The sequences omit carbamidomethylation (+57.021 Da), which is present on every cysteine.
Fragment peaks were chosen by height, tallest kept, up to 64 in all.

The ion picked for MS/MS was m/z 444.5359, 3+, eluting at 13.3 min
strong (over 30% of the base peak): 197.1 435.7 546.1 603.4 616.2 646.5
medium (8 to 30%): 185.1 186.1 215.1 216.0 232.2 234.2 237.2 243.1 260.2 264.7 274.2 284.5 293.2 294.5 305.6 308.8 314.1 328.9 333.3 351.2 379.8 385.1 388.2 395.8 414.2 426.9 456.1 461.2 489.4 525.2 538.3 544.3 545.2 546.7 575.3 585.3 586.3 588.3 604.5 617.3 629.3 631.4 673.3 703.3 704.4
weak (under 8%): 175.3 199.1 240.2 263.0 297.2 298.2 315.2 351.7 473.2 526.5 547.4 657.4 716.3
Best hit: SCHACIGGTNVR [very strong]
Mods: only the fixed ones | Molecular formula: C51H86N20O18S2 | Theoretical neutral mass: 1330.5870 Da | Precursor error: -0.9 ppm | Intensity explained: 31% | Bond coverage: 9 of 11 | Protein: Eukaryotic initiation factor 4A-I (Eif4a1, P60843) | Organism: Mus musculus | Order not fixed by the main ion series: S1-H3
Peak identities:
| m/z | ion |
|---|---|
| 175.3 | y_1 |
| 274.2 | y_2 |
| 308.8 | b_5 2+ |
| 385.1 | b_3 |
| 388.2 | y_3 |
| 456.1 | b_4 |
| 489.4 | y_4 |
| 546.1 | y_5 |
| 603.4 | y_6 |
| 604.5 | y_6 13C |
| 616.2 | b_5 |
| 617.3 | b_5 13C |
| 716.3 | y_7 |

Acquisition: Origin (species): Mus musculus. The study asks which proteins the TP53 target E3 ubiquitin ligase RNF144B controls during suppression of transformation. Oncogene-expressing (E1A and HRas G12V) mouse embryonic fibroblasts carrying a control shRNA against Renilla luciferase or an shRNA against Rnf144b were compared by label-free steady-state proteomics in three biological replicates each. Sample details: material: oncogene-expressing (E1A, HRas G12V) mouse embryonic fibroblasts; genotype: control shRNA (Renilla); medium: DMEM with 10% FBS. The proteins underwent trypsin digestion. MS instrument: Orbitrap Eclipse | fragmentation: HCD. The fragment scans are low resolution (about ±0.5 m/z).